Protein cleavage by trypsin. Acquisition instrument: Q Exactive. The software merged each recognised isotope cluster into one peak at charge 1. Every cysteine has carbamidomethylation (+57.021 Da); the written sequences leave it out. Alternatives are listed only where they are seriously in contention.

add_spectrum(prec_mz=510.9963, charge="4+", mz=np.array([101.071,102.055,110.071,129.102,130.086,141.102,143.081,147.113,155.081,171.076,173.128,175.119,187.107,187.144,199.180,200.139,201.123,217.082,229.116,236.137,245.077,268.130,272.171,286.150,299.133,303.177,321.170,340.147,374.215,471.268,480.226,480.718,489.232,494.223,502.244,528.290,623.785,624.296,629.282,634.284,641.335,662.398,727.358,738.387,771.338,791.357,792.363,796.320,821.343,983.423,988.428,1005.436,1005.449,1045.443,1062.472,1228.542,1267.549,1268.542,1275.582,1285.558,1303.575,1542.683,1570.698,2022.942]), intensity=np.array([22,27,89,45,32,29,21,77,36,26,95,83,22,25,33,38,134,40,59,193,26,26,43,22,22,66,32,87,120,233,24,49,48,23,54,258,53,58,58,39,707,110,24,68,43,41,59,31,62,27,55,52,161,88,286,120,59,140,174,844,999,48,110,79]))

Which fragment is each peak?
a1: 101.071
immonium E: 102.055
immonium H: 110.071
int(P(ox)G-28): 143.081
int(GP): 155.081
int(P(ox)G): 171.076
y1: 175.119
y5^2: 236.137
int(GPP(ox)): 268.130
y3-17: 286.150
int(GPSG): 299.133
y3: 303.177
y7^2: 321.170
y4: 374.215
y5: 471.268
b10-18^2: 494.223
y6: 528.290
b13^2: 623.785
y7: 641.335
y8: 738.387
b8: 771.338
b10-17: 988.428
b10: 1005.449
b11-17: 1045.443
b11: 1062.472
b13-18: 1228.542
a14: 1275.582
b14-18: 1285.558
b14: 1303.575
b17: 1570.698

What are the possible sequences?
QGDRGEAGPHGPSGPP(ox)GPAGAR
Estimated probability: 0.90